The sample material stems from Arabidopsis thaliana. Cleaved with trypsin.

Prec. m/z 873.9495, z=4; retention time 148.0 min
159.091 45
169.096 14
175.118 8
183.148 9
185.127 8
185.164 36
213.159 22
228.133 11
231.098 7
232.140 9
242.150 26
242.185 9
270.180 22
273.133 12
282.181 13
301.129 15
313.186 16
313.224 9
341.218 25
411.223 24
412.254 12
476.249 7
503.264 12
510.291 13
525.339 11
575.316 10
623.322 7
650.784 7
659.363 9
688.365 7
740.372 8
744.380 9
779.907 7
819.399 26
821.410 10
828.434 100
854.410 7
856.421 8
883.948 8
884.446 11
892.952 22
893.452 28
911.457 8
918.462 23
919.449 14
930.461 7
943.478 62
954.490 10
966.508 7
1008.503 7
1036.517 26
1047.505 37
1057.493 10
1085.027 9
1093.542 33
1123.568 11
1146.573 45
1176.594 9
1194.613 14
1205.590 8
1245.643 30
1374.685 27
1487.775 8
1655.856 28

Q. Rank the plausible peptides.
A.
- VIGALAYGTGYGALNWTEPALEVVEVC(+57.02)RPC(+57.02)VK | 0.99

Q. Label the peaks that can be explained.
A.
503.264 y4
659.363 y5
819.399 y6
918.462 y7
1047.505 y8
1146.573 y9
1245.643 y10
623.322 y10++
1374.685 y11
1487.775 y12
744.380 y12++
779.907 y13++
1655.856 y14
828.434 y14++
892.952 y15++
943.478 y16++
1036.517 y17++
1093.542 y18++
213.159 b2
270.180 b3
341.218 b4
525.339 b6
1123.568 b12
1194.613 b13
883.948 y15-H2O++
884.446 y15-NH3++
1085.027 y18-NH3++
1205.590 y21-NH3++
1176.594 b13-H2O
185.164 a2
242.185 a3
313.224 a4
169.096 int(PA)
185.127 int(AL)
228.133 int(LN)
231.098 int(TE)
242.150 int(IGA)
273.133 int(NW-CO)
282.181 int(PAL)
301.129 int(NW)
313.186 int(GALA)
411.223 int(EPAL)
510.291 int(PALEV)
159.091 imm W
893.452 y15++ isotope

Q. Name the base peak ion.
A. The ion y14++ accounts for m/z 828.434: the last 14 residues (PALEVVEVCRPCVK), charge 2+.

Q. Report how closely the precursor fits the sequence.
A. A theoretical m/z of 873.9468 puts the error at +3.1 ppm.

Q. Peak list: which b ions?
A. b2, b3, b4, b6, b12 and b13.

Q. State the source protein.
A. Protein TPLATE (TPLATE, F4J8D3), residues 485 to 516; number of other genes with the same peptide: 1.